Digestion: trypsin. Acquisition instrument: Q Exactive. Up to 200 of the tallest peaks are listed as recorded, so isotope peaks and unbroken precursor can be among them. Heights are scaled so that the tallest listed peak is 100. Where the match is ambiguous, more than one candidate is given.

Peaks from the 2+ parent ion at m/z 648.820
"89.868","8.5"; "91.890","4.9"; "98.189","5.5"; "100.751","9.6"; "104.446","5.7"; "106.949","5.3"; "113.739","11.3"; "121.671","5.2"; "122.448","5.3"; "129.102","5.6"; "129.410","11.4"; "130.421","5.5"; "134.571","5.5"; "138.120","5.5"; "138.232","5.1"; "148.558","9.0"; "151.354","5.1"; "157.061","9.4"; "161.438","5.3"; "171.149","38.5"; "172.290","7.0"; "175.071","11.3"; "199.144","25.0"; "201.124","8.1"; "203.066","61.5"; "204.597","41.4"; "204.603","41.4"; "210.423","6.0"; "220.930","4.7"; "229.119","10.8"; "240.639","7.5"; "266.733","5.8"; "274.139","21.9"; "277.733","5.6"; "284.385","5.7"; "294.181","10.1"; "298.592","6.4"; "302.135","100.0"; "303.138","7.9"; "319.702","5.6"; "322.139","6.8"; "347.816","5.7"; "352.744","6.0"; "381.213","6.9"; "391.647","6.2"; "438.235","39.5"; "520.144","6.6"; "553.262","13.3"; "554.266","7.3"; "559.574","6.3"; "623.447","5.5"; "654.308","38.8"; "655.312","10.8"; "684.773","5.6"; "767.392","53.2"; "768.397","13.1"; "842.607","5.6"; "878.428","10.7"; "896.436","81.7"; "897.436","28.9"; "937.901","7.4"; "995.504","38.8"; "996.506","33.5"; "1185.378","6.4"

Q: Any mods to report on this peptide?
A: No reportable modification.

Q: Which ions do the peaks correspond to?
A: 294.18 = y2 +FK, 381.21 = y3 +S, 438.24 = y4 +G, 553.26 = y5 +D, 654.31 = y6 +T, 767.39 = y7 +L, 896.44 = y8 +E, 995.50 = y9 +V, 203.07 = b2 +SD, 302.14 = b3 +V, 129.10 = y1-H2O, 878.43 = y8-H2O, 175.07 = a2, 274.14 = a3, 171.15 = internal VV-CO, 199.14 = internal VV, 201.12 = internal VE-CO, 229.12 = internal VE, 303.14 = b3 13C, 554.27 = y5 13C, 655.31 = y6 13C, 768.40 = y7 13C, 897.44 = y8 13C, 996.51 = y9 13C

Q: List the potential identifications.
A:
- SDVVELTDGSFK 99%

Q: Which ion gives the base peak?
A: That's b3 at m/z 302.135, in other words the first 3 residues (SDV), charge 1+.